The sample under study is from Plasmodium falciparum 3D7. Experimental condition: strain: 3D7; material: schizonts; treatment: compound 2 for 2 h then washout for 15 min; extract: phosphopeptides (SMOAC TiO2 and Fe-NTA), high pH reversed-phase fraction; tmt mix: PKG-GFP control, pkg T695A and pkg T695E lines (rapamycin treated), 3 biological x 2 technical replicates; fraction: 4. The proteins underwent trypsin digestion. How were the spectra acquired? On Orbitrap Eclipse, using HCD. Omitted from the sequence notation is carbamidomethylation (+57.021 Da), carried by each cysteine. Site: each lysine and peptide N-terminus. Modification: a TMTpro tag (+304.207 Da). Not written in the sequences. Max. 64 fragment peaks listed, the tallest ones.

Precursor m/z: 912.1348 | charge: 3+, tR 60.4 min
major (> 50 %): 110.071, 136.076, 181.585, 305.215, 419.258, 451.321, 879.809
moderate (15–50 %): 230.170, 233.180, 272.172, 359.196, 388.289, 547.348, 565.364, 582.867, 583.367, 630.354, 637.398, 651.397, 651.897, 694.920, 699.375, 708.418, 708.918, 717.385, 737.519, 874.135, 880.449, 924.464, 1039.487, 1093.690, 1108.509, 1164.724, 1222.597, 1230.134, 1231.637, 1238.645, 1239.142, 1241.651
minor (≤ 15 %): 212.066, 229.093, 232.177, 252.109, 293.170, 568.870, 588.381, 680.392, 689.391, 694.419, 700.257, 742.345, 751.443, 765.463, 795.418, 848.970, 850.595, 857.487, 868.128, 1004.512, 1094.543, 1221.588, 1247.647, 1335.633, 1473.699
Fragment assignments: 451.321: y1 | 565.364: y2 | 680.392: y3 | 795.418: y4 | 924.464: y5 | 1039.487: y6 | 737.519: b1 | 850.595: b2 | 1093.690: b4 | 547.348: b4++ | 1164.724: b5 | 582.867: b5++ | 651.397: b6++ | 708.418: b7++ | 1108.509: y7-H3PO4 | 1221.588: y8-H3PO4 | 1335.633: y9-H3PO4 | 110.071: imm(H) | 305.215: tag ion | 583.367: b5++ M+1 | 651.897: b6++ M+1 | 708.918: b7++ M+1 | 1222.597: y8-H3PO4 M+1
Candidate: KIENAHNLS[Phospho]DEDDNK
Estimated probability: 99%
PTMs: phosphorylation on S9
Precursor error: +1.2 ppm
Matched intensity: 40%
Bond coverage: 12 of 14
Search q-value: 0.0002
Organism: Plasmodium falciparum
Precursor neutral mass: 2733.383 Da
Order taken from the database: E3-N4, L8-S9